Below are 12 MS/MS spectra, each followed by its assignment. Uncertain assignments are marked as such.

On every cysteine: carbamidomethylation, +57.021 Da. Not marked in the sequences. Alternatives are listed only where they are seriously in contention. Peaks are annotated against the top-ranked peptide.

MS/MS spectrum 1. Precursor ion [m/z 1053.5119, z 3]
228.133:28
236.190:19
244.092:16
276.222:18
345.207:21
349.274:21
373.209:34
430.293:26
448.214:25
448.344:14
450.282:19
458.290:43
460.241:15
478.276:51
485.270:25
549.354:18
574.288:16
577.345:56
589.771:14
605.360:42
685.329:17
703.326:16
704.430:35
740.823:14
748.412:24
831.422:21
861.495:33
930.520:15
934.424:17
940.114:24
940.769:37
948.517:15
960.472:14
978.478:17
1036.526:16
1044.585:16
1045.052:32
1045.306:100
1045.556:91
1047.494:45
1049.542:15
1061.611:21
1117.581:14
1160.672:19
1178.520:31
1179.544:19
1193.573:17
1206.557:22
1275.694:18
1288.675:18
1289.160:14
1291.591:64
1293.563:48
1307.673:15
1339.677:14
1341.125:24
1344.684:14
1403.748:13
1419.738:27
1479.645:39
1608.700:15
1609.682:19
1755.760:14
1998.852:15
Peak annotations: 373.209 [y3 +PEK], 460.241 [y4 +S], 574.288 [y5 +N], 703.326 [y6 +E], 831.422 [y7 +K], 960.472 [y8 +E], 1047.494 [y9 +S], 1178.520 [y10 +M], 589.771 [y10^2], 1293.563 [y11 +D], 1479.645 [y12 +W], 1608.700 [y13 +E], 1755.760 [y14 +F], 1998.852 [y16 +DQ], 1291.591 [y22^2], 1341.125 [y23^2 +V], 228.133 [b2 +LN], 478.276 [b4 +IH], 577.345 [b5 +V], 748.412 [b7 +GN], 861.495 [b8 +I], 948.517 [b9 +S], 1061.611 [b10 +L], 1160.672 [b11 +V], 1275.694 [b12 +D], 1403.748 [b13 +Q], 930.520 [b9-H2O], 1044.585 [b10-NH3], 450.282 [a4], 549.354 [a5], 244.092 [int(DQ)]
Best match: LNIHVGNISLVDQFEWDMSEKENSPEK
Posterior probability: 99%
Molecular formula: C138H212N36O47S; Calculated mass: 3157.5026 Da; Protein: SWI/SNF-related matrix-associated actin-dependent regulator of chromatin subfamily B member 1 (SMARCB1, Q12824); Species: Homo sapiens; Stretches of unproven order: L1-N2, I3-H4, G6-N7, P25-K27

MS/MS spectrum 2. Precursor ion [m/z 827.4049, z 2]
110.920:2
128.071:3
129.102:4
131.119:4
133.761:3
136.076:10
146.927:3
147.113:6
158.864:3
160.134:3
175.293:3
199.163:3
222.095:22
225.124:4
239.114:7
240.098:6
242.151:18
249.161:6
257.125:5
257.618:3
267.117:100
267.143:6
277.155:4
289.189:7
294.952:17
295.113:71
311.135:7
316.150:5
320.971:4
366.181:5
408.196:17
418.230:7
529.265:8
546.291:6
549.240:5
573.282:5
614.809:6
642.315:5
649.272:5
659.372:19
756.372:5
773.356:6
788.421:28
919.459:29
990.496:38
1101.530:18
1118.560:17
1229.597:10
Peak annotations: 147.113 [y1 +K], 289.189 [y3 +AA], 418.230 [y4 +E], 546.291 [y5 +Q], 659.372 [y6 +L], 788.421 [y7 +E], 919.459 [y8 +M], 990.496 [y9 +A], 1118.560 [y10 +Q], 295.113 [b2 +MY], 408.196 [b3 +I], 129.102 [y1-H2O], 529.265 [y5-NH3], 1101.530 [y10-NH3], 1229.597 [y11-NH3], 614.809 [y11-H2O^2], 267.117 [a2], 242.151 [int(IQ)], 249.161 [int(YI-CO)], 257.125 [int(QQ)], 277.155 [int(YI)], 136.076 [imm(Y)]
Best match: MYIQQAMELQEAAK
Posterior probability: 99%
Molecular formula: C71H116N18O23S2; Calculated mass: 1652.7902 Da; Protein: von Willebrand factor A domain-containing protein 3B (VWA3B, Q502W6); Species: Homo sapiens; Stretches of unproven order: M1-Y2

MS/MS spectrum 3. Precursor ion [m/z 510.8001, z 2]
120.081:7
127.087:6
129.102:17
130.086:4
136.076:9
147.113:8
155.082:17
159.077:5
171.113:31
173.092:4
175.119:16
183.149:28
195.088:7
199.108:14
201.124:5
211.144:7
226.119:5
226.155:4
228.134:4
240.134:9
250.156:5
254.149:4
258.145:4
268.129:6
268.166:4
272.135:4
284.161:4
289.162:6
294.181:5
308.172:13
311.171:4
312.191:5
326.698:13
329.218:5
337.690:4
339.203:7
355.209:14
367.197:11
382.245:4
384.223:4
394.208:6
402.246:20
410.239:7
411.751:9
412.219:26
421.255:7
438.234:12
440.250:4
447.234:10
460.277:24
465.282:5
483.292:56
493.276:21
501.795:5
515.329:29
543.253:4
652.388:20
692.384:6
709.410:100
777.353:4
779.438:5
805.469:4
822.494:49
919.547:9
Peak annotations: 175.119 [y1 +R], 289.162 [y2 +N], 402.246 [y3 +L], 515.329 [y4 +L], 652.388 [y5 +H], 326.698 [y5^2], 709.410 [y6 +G], 355.209 [y6^2], 822.494 [y7 +I], 411.751 [y7^2], 919.547 [y8 +P], 460.277 [y8^2], 199.108 [b2 +TP], 312.191 [b3 +I], 272.135 [y2-NH3], 692.384 [y6-NH3], 805.469 [y7-NH3], 294.181 [b3-H2O], 171.113 [a2], 501.795 [parent-H2O^2], 183.149 [int(PI-CO)], 195.088 [int(GH)], 211.144 [int(PI)], 228.134 [int(LN)], 268.166 [int(PIG)], 308.172 [int(IGH)], 421.255 [int(IGHL)]
Best match: TPIGHLLNR
Posterior probability: 99%
Molecular formula: C45H77N15O12; Calculated mass: 1019.5876 Da; Protein: ATP-binding cassette sub-family C member 6 (ABCC6, O95255); Species: Homo sapiens; Stretches of unproven order: none

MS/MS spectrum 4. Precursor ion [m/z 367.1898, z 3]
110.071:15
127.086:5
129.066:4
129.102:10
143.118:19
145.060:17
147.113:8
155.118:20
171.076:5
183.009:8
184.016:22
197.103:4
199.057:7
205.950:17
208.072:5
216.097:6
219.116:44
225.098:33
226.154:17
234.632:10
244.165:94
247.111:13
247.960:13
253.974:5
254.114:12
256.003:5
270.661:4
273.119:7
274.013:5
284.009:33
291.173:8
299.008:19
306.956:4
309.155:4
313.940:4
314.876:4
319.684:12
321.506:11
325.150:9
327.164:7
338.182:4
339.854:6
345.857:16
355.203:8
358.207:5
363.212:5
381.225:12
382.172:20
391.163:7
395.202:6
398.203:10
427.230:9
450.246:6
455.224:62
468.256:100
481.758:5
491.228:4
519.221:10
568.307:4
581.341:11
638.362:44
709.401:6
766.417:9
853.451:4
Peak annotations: 147.113 [y1 +K], 244.165 [y2 +P], 381.225 [y3 +H], 468.256 [y4 +S], 234.632 [y4^2], 581.341 [y5 +I], 291.173 [y5^2], 638.362 [y6 +G], 319.684 [y6^2], 709.401 [y7 +A], 355.203 [y7^2], 766.417 [y8 +G], 853.451 [y9 +S], 427.230 [y9^2], 247.111 [b2 +M[+15.9949]V], 391.163 [b4 +SG], 519.221 [b6 +AG], 129.102 [y1-H2O], 226.154 [y2-H2O], 363.212 [y3-H2O], 450.246 [y4-H2O], 327.164 [b4-CH4SO], 398.203 [b5-CH4SO], 455.224 [b6-CH4SO], 568.307 [b7-CH4SO], 219.116 [a2], 491.228 [a6], 345.857 [parent-CH4SO^3], 129.066 [int(GA)], 145.060 [int(SG)], 197.103 [int(SH-CO)], 216.097 [int(SGA)], 225.098 [int(SH)], 273.119 [int(SGAG)], 338.182 [int(ISH)], 395.202 [int(GISH)], 110.071 [imm(H)]
Best match: M[+15.9949]VSGAGISHPK
Posterior probability: 99%
Molecular formula: C46H78N14O15S; Calculated mass: 1098.5492 Da; Protein: Zinc finger protein 18 (ZNF18, P17022); Species: Homo sapiens; Stretches of unproven order: M1-V2

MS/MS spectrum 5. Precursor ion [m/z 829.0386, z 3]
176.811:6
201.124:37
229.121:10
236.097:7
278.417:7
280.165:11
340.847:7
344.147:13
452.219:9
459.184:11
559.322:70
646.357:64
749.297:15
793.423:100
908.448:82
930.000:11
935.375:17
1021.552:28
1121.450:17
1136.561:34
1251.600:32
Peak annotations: 559.322 [y5], 280.165 [y5^2], 646.357 [y6 +S], 793.423 [y7 +F], 908.448 [y8 +D], 1136.561 [y10 +DL], 1251.600 [y11 +D], 749.297 [b7], 935.375 [b8 +W], 1121.450 [b10 +AD], 459.184 [b8-H2O^2], 201.124 [int(SL)], 229.121 [int(DL)], 344.147 [int(DLD)]
Best match: STKDSDDWADLDDLDFSPSLSR
Posterior probability: 90%
Molecular formula: C105H157N27O43; Calculated mass: 2484.0929 Da; Protein: Serine/threonine-protein kinase ICK (CILK1, Q9UPZ9); Species: Homo sapiens; Stretches of unproven order: S1-D7, A9-D10, D13-L14, P18-R22

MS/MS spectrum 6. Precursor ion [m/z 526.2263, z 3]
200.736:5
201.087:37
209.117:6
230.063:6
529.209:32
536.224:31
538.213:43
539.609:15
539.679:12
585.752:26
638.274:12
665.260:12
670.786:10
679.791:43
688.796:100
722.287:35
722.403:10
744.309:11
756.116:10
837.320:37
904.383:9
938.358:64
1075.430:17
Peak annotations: 536.224 [y4], 665.260 [y5 +E], 722.287 [y6 +G], 837.320 [y7 +D], 938.358 [y8 +T], 1075.430 [y9 +H], 538.213 [y9^2], 638.274 [y11^2 +SL], 688.796 [y12^2 +T], 201.087 [b2 +AE], 529.209 [y9-H2O^2], 585.752 [y10-H2O^2], 679.791 [y12-H2O^2], 744.309 [y13-H2O^2]
Best match: AETSLHTDGENSCR
Posterior probability: 99%
Molecular formula: C60H97N21O27S; Calculated mass: 1575.6583 Da; Protein: Xylosyltransferase 1 (XYLT1, Q86Y38); Species: Homo sapiens; Stretches of unproven order: A1-E2, S4-L5, N11-R14

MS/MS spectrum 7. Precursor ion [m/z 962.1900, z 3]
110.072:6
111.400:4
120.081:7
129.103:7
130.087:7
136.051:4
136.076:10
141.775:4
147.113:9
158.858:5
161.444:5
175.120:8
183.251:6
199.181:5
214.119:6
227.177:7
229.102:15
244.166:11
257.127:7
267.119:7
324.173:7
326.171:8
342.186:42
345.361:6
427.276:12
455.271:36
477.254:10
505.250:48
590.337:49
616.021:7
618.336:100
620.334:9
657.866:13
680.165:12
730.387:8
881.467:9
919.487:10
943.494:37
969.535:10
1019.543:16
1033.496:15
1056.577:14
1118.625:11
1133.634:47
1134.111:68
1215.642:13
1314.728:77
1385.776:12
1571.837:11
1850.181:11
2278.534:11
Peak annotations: 147.113 [y1 +K], 244.166 [y2 +P], 1019.543 [y9], 1118.625 [y10 +V], 1314.728 [y12 +PV], 657.866 [y12^2], 1385.776 [y13 +A], 1571.837 [y15 +VS], 1134.111 [y21^2], 1215.642 [y22^2 +Y], 342.186 [b3 +LPM], 455.271 [b4 +L], 618.336 [b5 +Y], 943.494 [b8 +PEV], 1056.577 [b9 +I], 129.103 [y1-H2O], 130.087 [y1-NH3], 324.173 [b3-H2O], 427.276 [a4], 590.337 [a5], 229.102 [int(PM)], 326.171 [int(PEV)], 505.250 [int(PMLY)], 136.076 [imm(Y)]
Best match: LPMLYPEVIQQ[+0.9840]VSAPVVTSTTQEKPK
Posterior probability: 50%
Next best: LPMLYPEVIQ[+0.9840]QVSAPVVTSTTQEKPK (confidence 40%)
Positional isomers that this scan does not fully resolve.
Protein: Dual E2 ubiquitin-conjugating enzyme/E3 ubiquitin-protein ligase BIRC6 (BIRC6, Q9NR09); Species: Homo sapiens

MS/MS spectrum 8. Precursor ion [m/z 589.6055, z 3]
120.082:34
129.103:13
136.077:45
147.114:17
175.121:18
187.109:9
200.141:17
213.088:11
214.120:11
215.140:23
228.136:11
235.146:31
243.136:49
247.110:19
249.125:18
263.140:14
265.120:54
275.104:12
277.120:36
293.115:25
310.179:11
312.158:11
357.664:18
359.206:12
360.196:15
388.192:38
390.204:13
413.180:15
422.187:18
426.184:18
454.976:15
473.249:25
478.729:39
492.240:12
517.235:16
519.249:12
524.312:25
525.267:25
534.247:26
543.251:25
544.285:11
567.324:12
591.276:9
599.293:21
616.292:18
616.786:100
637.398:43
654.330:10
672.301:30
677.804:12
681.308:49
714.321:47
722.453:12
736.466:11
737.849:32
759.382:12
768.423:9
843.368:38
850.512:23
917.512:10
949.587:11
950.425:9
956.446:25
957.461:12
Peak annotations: 175.121 [y1 +R], 599.293 [y5], 714.321 [y6 +N[+0.9840]], 357.664 [y6^2], 843.368 [y7 +E], 422.187 [y7^2], 956.446 [y8 +I], 478.729 [y8^2], 543.251 [y9^2 +E], 616.786 [y10^2 +F], 681.308 [y11^2 +E], 737.849 [y12^2 +L], 293.115 [b2 +EY], 413.180 [y7-H2O^2], 534.247 [y9-H2O^2], 672.301 [y11-H2O^2], 275.104 [b2-H2O], 388.192 [b3-H2O], 517.235 [b4-H2O], 265.120 [a2], 215.140 [int(LE-CO)], 243.136 [int(LE)], 249.125 [int(EF-CO)], 277.120 [int(EF)], 390.204 [int(LEF)], 519.249 [int(LEFE)], 120.082 [imm(F)], 136.077 [imm(Y)]
Best match: EYLEFEIEN[+0.9840]GTHER
Posterior probability: 99%
Molecular formula: C77H111N19O29; Calculated mass: 1765.7795 Da; Protein: Pre-mRNA-processing factor 39 (PRPF39, Q86UA1); Species: Homo sapiens; Stretches of unproven order: E1-Y2, G10-E13

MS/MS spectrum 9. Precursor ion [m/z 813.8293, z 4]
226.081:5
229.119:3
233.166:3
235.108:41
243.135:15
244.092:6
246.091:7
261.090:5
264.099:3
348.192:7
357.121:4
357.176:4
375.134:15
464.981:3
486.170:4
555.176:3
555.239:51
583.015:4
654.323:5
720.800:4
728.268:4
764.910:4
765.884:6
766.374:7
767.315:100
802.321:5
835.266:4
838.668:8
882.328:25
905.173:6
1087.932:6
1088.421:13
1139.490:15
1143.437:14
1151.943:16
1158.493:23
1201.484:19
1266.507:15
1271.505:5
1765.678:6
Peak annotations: 555.239 [y4], 767.315 [y6 +PD], 882.328 [y7 +D], 1139.490 [y9 +EK], 1151.943 [y17^2], 1201.484 [y18^2 +V], 235.108 [b2 +SF], 348.192 [b3 +L], 1143.437 [y17-NH3^2], 226.081 [int(EN-H2O)], 229.119 [int(EV)], 243.135 [int(LE)], 244.092 [int(EN)], 246.091 [int(NM)], 261.090 [int(ME)], 357.121 [int(ENM-H2O)], 357.176 [int(LEN)], 375.134 [int(ENM)]
Best match: SFLENMEVECNYHCYHEKDPDGCYR
Posterior probability: 90%
Molecular formula: C137H194N38O47S4; Calculated mass: 3251.2841 Da; Protein: Cytochrome c oxidase assembly factor 7 (COA7, Q96BR5); Species: Homo sapiens; Stretches of unproven order: S1-F2, E4-E7, E9-H16, E17-K18, P20-D21, G22-R25

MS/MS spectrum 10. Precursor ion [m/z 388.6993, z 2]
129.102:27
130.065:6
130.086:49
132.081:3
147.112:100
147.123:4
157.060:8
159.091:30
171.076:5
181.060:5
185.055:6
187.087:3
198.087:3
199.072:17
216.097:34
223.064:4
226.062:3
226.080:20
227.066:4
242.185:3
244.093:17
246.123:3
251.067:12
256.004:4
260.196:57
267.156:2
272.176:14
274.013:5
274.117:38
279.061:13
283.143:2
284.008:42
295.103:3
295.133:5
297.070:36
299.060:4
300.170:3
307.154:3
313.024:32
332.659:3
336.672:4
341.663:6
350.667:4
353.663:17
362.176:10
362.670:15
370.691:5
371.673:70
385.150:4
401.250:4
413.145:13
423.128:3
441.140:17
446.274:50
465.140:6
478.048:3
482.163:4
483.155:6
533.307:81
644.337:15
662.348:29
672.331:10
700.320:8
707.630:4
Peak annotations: 147.112 [y1 +K], 260.196 [y2 +I], 446.274 [y3 +W], 533.307 [y4 +S], 267.156 [y4^2], 662.348 [y5 +E], 244.093 [b2 +NE], 129.102 [y1-H2O], 130.086 [y1-NH3], 242.185 [y2-H2O], 644.337 [y5-H2O], 226.080 [b2-H2O], 227.066 [b2-NH3], 216.097 [a2], 246.123 [int(SW-CO)], 272.176 [int(WI-CO)], 274.117 [int(SW)], 300.170 [int(WI)], 159.091 [imm(W)]
Best match: NESWIK
Posterior probability: 99%
Molecular formula: C35H53N9O11; Calculated mass: 775.3865 Da; Protein: Uncharacterized protein C10orf62 (C10orf62, Q5T681); Species: Homo sapiens; Stretches of unproven order: none

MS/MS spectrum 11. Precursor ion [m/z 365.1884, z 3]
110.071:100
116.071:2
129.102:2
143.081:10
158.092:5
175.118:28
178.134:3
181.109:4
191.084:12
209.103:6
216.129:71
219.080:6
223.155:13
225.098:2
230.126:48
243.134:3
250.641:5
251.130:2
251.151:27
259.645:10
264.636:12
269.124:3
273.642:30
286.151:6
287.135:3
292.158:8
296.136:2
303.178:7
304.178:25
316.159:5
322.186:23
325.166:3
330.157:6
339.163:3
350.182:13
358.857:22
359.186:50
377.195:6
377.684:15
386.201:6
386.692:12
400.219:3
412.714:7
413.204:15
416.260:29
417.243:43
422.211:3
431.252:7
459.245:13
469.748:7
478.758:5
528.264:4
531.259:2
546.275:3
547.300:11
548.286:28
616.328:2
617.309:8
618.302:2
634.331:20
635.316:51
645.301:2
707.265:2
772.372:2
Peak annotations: 175.118 [y1 +R], 417.243 [y3 +LQ[+0.9840]], 548.286 [y4 +M], 635.316 [y5 +S], 772.372 [y6 +H], 386.692 [y6^2], 422.211 [y7^2 +A], 478.758 [y8^2 +L], 251.151 [b2 +HL], 322.186 [b3 +A], 459.245 [b4 +H], 230.126 [b4^2], 546.275 [b5 +S], 273.642 [b5^2], 339.163 [b6^2 +M], 158.092 [y1-NH3], 286.151 [y2-H2O], 287.135 [y2-NH3], 400.219 [y3-NH3], 531.259 [y4-NH3], 617.309 [y5-H2O], 377.684 [y6-H2O^2], 413.204 [y7-H2O^2], 469.748 [y8-H2O^2], 304.178 [b3-H2O], 528.264 [b5-H2O], 264.636 [b5-H2O^2], 330.157 [b6-H2O^2], 223.155 [a2], 431.252 [a4], 359.186 [parent-H2O^3], 181.109 [int(AH-CO)], 191.084 [int(SM-CO)], 209.103 [int(AH)], 219.080 [int(SM)], 225.098 [int(HS)], 243.134 [int(LQ[+0.9840])], 296.136 [int(AHS)], 110.071 [imm(H)]
Best match: HLAHSMLQ[+0.9840]R
Posterior probability: 99%
Molecular formula: C46H76N16O13S; Calculated mass: 1092.5498 Da; Protein: Uncharacterized protein C10orf62 (C10orf62, Q5T681); Species: Homo sapiens; Stretches of unproven order: L7-Q8

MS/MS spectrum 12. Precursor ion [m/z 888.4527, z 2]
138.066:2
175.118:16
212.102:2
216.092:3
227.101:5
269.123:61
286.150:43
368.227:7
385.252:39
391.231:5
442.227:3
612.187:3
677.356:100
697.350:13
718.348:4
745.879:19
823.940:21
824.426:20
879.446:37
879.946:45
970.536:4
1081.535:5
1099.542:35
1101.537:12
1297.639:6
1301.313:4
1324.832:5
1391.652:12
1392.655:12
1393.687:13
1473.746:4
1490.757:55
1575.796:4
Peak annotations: 175.118 [y1 +R], 385.252 [y3 +PI], 677.356 [y5 +YE], 1393.687 [y12], 697.350 [y12^2], 1490.757 [y13 +P], 745.879 [y13^2], 823.940 [y14^2 +R], 286.150 [b2 +ER], 1099.542 [b10], 1391.652 [b12 +YE], 368.227 [y3-NH3], 1473.746 [y13-NH3], 269.123 [b2-NH3], 1081.535 [b10-H2O], 879.446 [parent-H2O^2], 879.946 [parent-NH3^2], 212.102 [int(PN)], 227.101 [int(EP)], 391.231 [int(PPPV)], 1392.655 [b12 13C]
Best match: ERPPPVPNPDYEPIR
Posterior probability: 90%
Molecular formula: C80H122N22O24; Calculated mass: 1774.9002 Da; Protein: T-cell surface glycoprotein CD3 epsilon chain (CD3E, P07766); Species: Homo sapiens; Stretches of unproven order: P4-D10, Y11-E12, P13-I14

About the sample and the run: Sample species: Homo sapiens. Proteolytic enzyme: trypsin. The peptide ions were fragmented by HCD.